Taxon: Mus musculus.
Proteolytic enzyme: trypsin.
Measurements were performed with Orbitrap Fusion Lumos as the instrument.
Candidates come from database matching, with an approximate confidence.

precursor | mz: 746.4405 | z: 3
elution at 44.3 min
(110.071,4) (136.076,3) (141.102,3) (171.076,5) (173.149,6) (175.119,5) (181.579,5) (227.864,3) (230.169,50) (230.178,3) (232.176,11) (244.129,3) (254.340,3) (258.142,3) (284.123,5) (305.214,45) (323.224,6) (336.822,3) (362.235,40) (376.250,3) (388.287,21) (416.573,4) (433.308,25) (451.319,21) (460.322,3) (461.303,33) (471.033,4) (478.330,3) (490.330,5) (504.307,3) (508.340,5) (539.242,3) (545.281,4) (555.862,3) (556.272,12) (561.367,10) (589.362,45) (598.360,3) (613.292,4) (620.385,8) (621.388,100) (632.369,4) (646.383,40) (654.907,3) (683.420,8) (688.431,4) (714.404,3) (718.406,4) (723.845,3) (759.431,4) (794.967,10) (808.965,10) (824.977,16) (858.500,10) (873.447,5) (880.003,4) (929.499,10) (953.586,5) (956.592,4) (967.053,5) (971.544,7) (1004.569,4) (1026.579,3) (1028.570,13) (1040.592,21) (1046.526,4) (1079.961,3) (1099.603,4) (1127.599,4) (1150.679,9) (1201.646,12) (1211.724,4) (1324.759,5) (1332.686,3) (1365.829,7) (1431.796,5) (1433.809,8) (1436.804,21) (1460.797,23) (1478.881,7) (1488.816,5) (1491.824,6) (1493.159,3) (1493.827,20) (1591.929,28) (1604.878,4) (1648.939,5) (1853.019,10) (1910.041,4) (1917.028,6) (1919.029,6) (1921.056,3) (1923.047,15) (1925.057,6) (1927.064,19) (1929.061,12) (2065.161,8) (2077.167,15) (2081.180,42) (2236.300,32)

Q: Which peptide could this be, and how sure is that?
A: [TMTpro]-GVQGP[Oxidation]P[Oxidation]GPTGK[TMTpro]P[Oxidation]GK[TMTpro]
Assignment confidence: 0.90

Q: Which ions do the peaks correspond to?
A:
int. GP[Oxidation]P[Oxidation]	284.12
intact tag	305.21
b1	362.24
a2	433.31
y1	451.32
b2	461.30
y2-H2O	490.33
y2	508.34
int. P[Oxidation]P[Oxidation]GPTG	539.24
y5^2	555.86
a3	561.37
b3	589.36
y3	621.39
b4	646.38
y7^2	654.91
y8^2	683.42
int. PTGK[TMTpro]	688.43
b5	759.43
b11^2	808.97
y11^2	824.98
int. P[Oxidation]GPTGK[TMTpro]	858.50
y12-H2O^2	880.00
b7	929.50
a9	1099.60
b9	1127.60
y8	1365.83
y9	1478.88
y10	1591.93
y11	1648.94

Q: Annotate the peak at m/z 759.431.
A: The signal at m/z 759.431 corresponds to b5, namely the first 5 residues (GVQGP), charge 1+.

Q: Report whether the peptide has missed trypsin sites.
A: The peptide contains none.

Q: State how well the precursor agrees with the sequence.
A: The computed m/z is 746.4405; the error is therefore 0.0 ppm.

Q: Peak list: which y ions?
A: y1, y2, y3, y5, y7, y8, y9, y10 and y11.